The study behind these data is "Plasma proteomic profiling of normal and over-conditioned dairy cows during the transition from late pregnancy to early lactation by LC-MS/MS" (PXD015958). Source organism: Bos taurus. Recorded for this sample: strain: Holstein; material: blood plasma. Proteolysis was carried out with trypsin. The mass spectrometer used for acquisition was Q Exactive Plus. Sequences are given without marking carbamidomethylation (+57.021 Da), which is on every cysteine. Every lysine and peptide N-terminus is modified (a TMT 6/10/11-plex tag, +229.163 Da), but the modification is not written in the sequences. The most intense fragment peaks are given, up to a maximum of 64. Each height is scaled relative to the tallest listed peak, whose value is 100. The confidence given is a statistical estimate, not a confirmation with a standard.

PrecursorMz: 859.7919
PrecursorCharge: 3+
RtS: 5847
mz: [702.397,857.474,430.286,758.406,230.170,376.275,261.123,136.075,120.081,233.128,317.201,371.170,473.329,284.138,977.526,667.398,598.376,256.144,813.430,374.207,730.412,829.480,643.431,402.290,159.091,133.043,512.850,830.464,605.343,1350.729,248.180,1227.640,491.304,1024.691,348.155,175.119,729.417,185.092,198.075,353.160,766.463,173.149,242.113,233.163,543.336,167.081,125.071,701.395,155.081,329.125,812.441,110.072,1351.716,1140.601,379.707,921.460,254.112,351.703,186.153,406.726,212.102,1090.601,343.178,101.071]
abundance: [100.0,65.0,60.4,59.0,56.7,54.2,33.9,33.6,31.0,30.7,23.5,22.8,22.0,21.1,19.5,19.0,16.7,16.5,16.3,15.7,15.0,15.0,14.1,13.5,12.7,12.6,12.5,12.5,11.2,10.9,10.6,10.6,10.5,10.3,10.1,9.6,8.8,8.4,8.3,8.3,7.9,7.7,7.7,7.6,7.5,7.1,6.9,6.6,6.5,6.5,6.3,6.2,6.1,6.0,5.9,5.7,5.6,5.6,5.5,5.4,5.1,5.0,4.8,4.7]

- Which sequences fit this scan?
  SIPACVPWSPYLFQPNDK
Conf.: secure

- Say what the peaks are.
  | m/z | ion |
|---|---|
| 702.40 | y4 |
| 857.47 | b6 |
| 430.29 | b2 |
| 758.41 | b5 |
| 230.17 | tag ion |
| 376.28 | y1 |
| 261.12 | internal PY |
| 136.08 | Imm-Y |
| 120.08 | Imm-F |
| 233.13 | internal PY-CO |
| 317.20 | b1 |
| 371.17 | internal PWS |
| 284.14 | internal PW |
| 977.53 | y6 |
| 598.38 | b4 |
| 256.14 | internal PW-CO |
| 813.43 | y5-NH3 |
| 374.21 | internal PYL |
| 730.41 | a5 |
| 829.48 | a6 |
| 402.29 | a2 |
| 159.09 | Imm-W |
| 133.04 | Imm-C(cam) |
| 830.46 | y5 |
| 605.34 | y3 |
| 1350.73 | y9 |
| 1227.64 | b9 |
| 491.30 | y2 |
| 348.16 | internal SPY |
| 185.09 | internal SP |
| 353.16 | internal PWS-H2O |
| 167.08 | internal SP-H2O |
| 329.13 | internal PAC |
| 812.44 | y5-H2O |
| 1140.60 | b8 |
| 351.70 | y4^2 |
| 406.73 | y5-H2O^2 |
| 212.10 | internal PN |
| 1090.60 | y7 |
| 101.07 | Imm-Q |

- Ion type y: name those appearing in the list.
  y1, y2, y3, y4, y5, y6, y7 and y9.

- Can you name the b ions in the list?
  b1, b2, b4, b5, b6, b8 and b9.